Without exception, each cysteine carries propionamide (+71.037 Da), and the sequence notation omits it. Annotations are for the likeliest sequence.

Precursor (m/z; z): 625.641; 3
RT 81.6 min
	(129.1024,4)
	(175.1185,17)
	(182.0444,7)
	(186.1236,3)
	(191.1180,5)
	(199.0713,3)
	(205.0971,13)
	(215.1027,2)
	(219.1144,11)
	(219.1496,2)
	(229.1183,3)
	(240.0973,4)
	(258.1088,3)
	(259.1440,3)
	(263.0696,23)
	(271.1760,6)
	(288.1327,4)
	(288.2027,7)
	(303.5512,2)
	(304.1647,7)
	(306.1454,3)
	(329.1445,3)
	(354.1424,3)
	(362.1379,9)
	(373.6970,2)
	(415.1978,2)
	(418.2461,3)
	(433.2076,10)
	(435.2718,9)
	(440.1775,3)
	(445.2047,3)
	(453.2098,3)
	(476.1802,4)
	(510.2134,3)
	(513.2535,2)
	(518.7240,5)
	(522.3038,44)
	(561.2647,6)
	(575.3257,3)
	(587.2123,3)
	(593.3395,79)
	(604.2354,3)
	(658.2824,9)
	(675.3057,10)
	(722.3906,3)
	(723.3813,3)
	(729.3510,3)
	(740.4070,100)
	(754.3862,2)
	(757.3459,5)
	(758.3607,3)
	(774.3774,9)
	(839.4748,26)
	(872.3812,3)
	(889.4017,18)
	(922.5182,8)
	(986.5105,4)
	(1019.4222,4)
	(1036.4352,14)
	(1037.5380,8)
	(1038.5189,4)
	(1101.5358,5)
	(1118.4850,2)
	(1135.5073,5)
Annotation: y1 = 175.1185; internal FA-CO = 191.1180; b2 = 205.0971; internal VD = 215.1027; internal FA = 219.1144; internal VE = 229.1183; internal EQ-H2O = 240.0973; internal EQ = 258.1088; internal DM[Oxidation] = 263.0696; y2-NH3 = 271.1760; internal FAS-H2O = 288.1327; y2 = 288.2027; b3 = 304.1647; internal FAS = 306.1454; internal NVD = 329.1445; internal VDM[Oxidation] = 362.1379; b4-H2O = 415.1978; y3-NH3 = 418.2461; b4 = 433.2076; y3 = 435.2718; internal FASF = 453.2098; internal NVDM[Oxidation] = 476.1802; y4 = 522.3038; b5 = 561.2647; y5-H2O = 575.3257; y5 = 593.3395; b6-NH3 = 658.2824; b6 = 675.3057; y6-H2O = 722.3906; y6-NH3 = 723.3813; y6 = 740.4070; b7-NH3 = 757.3459; b7 = 774.3774; y7 = 839.4748; b8-NH3 = 872.3812; b8 = 889.4017; y8-CH4SO = 922.5182; y8 = 986.5105; b9 = 1036.4352; y9-CH4SO = 1037.5380; y9 = 1101.5358; b10-NH3 = 1118.4850; b10 = 1135.5073
Possible sequences:
  FGVEQNVDM[Oxidation]VFASFIR - 99%
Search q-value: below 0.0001
Measured neutral mass: 1873.901 Da

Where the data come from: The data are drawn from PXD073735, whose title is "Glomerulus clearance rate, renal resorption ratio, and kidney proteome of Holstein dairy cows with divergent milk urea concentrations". The biological source of the sample is Bos taurus. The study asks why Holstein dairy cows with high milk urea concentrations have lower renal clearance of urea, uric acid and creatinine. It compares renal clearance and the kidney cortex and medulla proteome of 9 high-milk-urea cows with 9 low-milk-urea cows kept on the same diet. Sample details: strain: German Holstein; material: kidney cortex and medulla; medium: total mixed ration, 15% crude protein. Digestion: trypsin. The instrument was Q Exactive HF.